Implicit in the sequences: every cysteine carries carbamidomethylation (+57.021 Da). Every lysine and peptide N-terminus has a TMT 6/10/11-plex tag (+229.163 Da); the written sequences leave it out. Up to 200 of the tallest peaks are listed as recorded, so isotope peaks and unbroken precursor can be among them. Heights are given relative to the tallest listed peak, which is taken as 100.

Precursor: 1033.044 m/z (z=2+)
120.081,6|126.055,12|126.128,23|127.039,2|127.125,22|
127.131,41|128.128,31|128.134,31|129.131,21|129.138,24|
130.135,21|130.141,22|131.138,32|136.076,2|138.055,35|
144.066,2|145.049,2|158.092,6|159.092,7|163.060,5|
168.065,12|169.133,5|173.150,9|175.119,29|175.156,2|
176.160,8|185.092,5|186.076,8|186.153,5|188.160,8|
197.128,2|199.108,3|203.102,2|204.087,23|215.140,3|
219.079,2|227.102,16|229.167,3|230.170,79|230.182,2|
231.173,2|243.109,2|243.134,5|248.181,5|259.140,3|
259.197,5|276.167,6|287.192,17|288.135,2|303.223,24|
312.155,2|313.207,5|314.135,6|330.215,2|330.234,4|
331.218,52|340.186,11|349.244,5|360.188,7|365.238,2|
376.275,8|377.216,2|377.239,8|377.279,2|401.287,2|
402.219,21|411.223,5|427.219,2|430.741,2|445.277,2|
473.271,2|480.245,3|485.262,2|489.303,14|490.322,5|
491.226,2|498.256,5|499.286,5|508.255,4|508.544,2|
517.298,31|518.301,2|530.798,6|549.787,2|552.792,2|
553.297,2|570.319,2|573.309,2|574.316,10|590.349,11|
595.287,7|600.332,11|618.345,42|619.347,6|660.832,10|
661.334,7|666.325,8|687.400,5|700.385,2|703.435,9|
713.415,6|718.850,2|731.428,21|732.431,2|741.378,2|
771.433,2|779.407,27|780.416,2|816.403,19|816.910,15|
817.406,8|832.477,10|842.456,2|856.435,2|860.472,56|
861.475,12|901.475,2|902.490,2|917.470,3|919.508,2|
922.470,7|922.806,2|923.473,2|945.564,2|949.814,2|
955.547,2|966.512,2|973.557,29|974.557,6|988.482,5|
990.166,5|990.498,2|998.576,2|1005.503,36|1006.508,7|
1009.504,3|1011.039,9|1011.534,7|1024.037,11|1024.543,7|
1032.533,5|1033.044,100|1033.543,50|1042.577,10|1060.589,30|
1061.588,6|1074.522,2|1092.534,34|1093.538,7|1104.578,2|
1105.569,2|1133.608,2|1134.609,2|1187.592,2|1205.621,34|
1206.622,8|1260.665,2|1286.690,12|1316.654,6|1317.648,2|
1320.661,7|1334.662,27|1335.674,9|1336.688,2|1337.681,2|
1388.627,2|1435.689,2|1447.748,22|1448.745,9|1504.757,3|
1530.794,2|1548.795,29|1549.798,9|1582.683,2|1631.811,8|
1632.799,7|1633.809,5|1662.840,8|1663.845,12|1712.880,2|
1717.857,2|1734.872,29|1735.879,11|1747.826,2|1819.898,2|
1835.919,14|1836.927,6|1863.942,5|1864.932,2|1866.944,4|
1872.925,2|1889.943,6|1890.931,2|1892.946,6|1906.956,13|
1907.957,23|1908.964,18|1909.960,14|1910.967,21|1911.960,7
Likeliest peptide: TWTLELSPELASMTTR [99%]
Backbone bonds with an ion: 14 of 15; From protein: Nuclear pore complex protein Nup205 (NUP205, Q92621); Precursor neutral mass: 2064.073 Da
Identified fragments: 126.128 (reporter ion); 127.125 (reporter ion); 127.131 (reporter ion); 128.128 (reporter ion); 128.134 (reporter ion); 129.131 (reporter ion); 129.138 (reporter ion); 130.135 (reporter ion); 130.141 (reporter ion); 131.138 (reporter ion); 158.092 (y1-NH3); 159.092 (W immonium); 175.119 (y1); 185.092 (internal SP); 197.128 (internal TL-H2O); 199.108 (internal PE-CO); 203.102 (internal TT); 215.140 (internal TL); 219.079 (internal SM); 227.102 (internal PE); 230.170 (tag ion); 231.173 (tag ion isotope); 243.134 (internal LE); 259.140 (y2-NH3); 276.167 (y2); 288.135 (internal WT); 303.223 (a1); 314.135 (internal SPE); 331.218 (b1); 340.186 (internal PEL); 360.188 (y3-NH3); 377.216 (y3); 411.223 (internal PELA); 427.219 (internal ELSP); 489.303 (a2); 491.226 (y4-NH3); 498.256 (internal PELAS); 499.286 (b2-H2O); 508.255 (y4); 517.298 (b2); 518.301 (b2 isotope); 590.349 (a3); 595.287 (y5); 600.332 (b3-H2O); 618.345 (b3); 619.347 (b3 isotope); 666.325 (y6); 703.435 (a4); 713.415 (b4-H2O); 731.428 (b4); 732.431 (b4 isotope); 779.407 (y7); 780.416 (y7 isotope); 832.477 (a5); 842.456 (b5-H2O); 860.472 (b5); 861.475 (b5 isotope); 945.564 (a6); 955.547 (b6-H2O); 973.557 (b6); 974.557 (b6 isotope); 988.482 (y9-NH3); 1005.503 (y9); 1006.508 (y9 isotope); 1024.037 (prec-H2O++); 1024.543 (prec-H2O++ isotope); 1033.044 (prec++); 1033.543 (prec++ isotope); 1042.577 (b7-H2O); 1060.589 (b7); 1061.588 (b7 isotope); 1074.522 (y10-H2O); 1092.534 (y10); 1093.538 (y10 isotope); 1205.621 (y11); 1206.622 (y11 isotope); 1286.690 (b9); 1316.654 (y12-H2O); 1317.648 (y12-H2O isotope); 1334.662 (y12); 1335.674 (y12 isotope); 1336.688 (y12 2nd isotope); 1337.681 (y12 3rd isotope); 1447.748 (y13); 1448.745 (y13 isotope); 1530.794 (y14-H2O); 1548.795 (y14); 1549.798 (y14 isotope); 1717.857 (y15-NH3); 1734.872 (y15); 1735.879 (y15 isotope)

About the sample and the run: Species of origin: Homo sapiens. Sample conditions: material: lung tissue; clinical group: never-smoker lung adenocarcinoma without EGFR or ALK alteration; extract: tryptic peptides, high-pH reversed-phase fraction, global proteome; fraction: 7. The sample was digested using trypsin. Setup: Q Exactive, HCD.